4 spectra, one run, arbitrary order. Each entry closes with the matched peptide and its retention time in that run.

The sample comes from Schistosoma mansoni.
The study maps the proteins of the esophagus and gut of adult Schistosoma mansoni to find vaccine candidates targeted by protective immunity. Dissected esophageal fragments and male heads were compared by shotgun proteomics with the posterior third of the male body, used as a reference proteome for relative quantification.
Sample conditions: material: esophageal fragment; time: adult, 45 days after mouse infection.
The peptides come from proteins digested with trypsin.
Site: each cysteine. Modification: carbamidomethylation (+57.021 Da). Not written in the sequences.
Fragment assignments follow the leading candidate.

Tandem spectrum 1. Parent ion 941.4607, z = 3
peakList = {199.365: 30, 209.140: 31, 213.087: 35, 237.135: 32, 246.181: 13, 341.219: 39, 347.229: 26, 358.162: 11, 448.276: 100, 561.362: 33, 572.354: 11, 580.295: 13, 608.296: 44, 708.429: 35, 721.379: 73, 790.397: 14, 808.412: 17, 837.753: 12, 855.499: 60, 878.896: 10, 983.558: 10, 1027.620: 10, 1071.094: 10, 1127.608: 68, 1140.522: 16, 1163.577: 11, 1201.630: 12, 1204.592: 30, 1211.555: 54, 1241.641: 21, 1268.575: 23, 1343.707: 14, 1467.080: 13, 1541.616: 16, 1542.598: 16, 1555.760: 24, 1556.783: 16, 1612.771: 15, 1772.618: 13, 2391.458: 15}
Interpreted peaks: y4 at 448.276, b7 at 721.379, y10 at 1127.608, y7 at 855.499, b12 at 1211.555, b6 at 608.296, int PD at 213.087, y6 at 708.429, y5 at 561.362, b2 at 237.135, a2 at 209.140, b13-64 at 1204.592, y3 at 347.229, b13 at 1268.575, y11 at 1241.641, b8 at 808.412, b11 at 1140.522, b8-18 at 790.397, y2 at 246.181, a6 at 580.295, y8 at 983.558
Putative peptide: HVGAGWLSM[Oxidation]ANAGPDTNGSQFFITTVK - 0.99
Elution time: 62.5 minutes

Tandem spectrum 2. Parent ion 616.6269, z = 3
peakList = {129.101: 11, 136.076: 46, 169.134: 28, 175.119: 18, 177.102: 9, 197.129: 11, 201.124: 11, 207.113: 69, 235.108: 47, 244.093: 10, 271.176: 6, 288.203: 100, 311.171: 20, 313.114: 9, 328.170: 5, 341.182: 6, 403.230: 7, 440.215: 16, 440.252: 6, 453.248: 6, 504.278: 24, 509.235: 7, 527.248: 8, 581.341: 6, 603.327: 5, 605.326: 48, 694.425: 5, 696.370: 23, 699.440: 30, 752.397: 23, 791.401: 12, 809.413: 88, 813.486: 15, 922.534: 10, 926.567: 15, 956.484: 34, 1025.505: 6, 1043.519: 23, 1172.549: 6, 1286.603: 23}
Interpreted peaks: y2 at 288.203, y7 at 809.413, a2 at 207.113, y5 at 605.326, b2 at 235.108, Imm-Y at 136.076, y8 at 956.484, int PV-28 at 169.134, y4 at 504.278, y11 at 1286.603, y6 at 752.397, y9 at 1043.519, int PVN at 311.171, y1 at 175.119, int PVNE at 440.215, y7-18 at 791.401, int PV at 197.129, int NE at 244.093, int PVNES at 527.248, y3 at 403.230, y10 at 1172.549, y2-17 at 271.176, y9-18 at 1025.505, int MPV at 328.170
Putative peptide: AYMPVNESFGFTTDLR - 0.99
Elution time: 63.7 minutes

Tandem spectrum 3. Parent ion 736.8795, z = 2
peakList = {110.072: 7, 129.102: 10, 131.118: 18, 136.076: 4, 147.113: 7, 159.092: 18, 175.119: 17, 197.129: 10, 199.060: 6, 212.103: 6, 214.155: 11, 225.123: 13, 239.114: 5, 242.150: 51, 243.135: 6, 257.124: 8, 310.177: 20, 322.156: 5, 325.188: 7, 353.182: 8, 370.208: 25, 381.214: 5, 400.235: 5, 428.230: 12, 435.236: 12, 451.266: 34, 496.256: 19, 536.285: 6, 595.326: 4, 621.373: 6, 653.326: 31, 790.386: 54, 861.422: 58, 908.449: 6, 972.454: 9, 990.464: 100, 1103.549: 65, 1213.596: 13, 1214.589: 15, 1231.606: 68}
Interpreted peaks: y8 at 990.464, y10 at 1231.606, y9 at 1103.549, y7 at 861.422, y6 at 790.386, b2 at 242.150, y3 at 451.266, y5 at 653.326, b3 at 370.208, y1 at 175.119, y10-17 at 1214.589, y10-18 at 1213.596, b2-17 at 225.123, a2 at 214.155, y8-18 at 972.454, int QQ at 257.124, b3-17 at 353.182, Imm-H at 110.072, int IE at 243.135, Imm-Y at 136.076
Putative peptide: IQQIEAHSDYIR - 0.99
Elution time: 32.6 minutes

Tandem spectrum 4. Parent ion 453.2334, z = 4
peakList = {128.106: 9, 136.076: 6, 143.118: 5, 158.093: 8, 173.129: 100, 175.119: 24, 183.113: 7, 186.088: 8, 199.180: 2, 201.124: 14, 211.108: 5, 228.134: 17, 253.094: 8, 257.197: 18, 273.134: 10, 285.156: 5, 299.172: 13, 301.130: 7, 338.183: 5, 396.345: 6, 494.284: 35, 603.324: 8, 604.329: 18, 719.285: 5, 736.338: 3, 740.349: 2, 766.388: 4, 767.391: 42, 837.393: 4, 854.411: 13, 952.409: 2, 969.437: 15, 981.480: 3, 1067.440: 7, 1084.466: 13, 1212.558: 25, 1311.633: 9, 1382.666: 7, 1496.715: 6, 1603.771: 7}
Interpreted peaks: a2 at 173.129, y3 at 494.284, y10 at 1212.558, y1 at 175.119, int LN at 228.134, y8 at 969.437, b2 at 201.124, int LNA at 299.172, y7 at 854.411, y9 at 1084.466, y11 at 1311.633, y1-17 at 158.093, int NA at 186.088, y12 at 1382.666, y9-17 at 1067.440, b2-18 at 183.113, Imm-Y at 136.076, y13 at 1496.715, int NAV at 285.156, y7-17 at 837.393, y6-17 at 736.338, b14(2+) at 740.349, y8-17 at 952.409
Putative peptide: SLLNAVKDDTSGDYRR - 0.99
Elution time: 38.1 minutes